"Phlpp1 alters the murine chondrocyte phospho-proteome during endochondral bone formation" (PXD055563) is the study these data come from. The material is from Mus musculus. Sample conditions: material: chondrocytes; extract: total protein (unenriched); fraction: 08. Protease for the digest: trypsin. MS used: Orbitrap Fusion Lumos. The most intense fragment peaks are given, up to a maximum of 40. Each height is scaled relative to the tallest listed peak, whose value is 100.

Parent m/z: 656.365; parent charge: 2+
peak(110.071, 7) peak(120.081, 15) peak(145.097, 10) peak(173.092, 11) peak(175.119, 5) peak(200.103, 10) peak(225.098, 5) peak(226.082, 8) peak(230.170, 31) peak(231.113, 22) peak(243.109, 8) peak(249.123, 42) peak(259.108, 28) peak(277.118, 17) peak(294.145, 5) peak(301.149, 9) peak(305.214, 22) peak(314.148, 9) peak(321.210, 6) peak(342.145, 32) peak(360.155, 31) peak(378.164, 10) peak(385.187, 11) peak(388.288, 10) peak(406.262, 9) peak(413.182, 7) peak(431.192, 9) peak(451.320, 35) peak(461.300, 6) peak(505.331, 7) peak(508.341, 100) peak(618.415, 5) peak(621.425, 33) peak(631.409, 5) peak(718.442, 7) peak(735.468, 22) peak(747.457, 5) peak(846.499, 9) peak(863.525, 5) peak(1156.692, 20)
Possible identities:
1. EFTAQNLGK(+304.21), 0.99
Molecular formula: C52[13C]7H95N13[15N]2O18 | Theoretical neutral mass: 1310.7155 Da | Share of listed intensity explained: 68% | Bonds covered: 7 of 8 | Neutral mass: 1310.715 Da | Order taken from the database: E1-F2
Labelled peaks: y2 (508.341) | a2 (249.123) | y1 (451.320) | y3 (621.425) | b3-H2O (360.155) | b2-H2O (259.108) | y4 (735.468) | tag ion (305.214) | b2 (277.118) | immonium F (120.081) | int TA (173.092) | int TA-CO (145.097) | int AQ (200.103) | b3 (378.164) | int TAQ (301.149) | b4-H2O (431.192) | int AQN (314.148) | y5-NH3 (846.499) | int QN (243.109) | y4-NH3 (718.442) | y5 (863.525)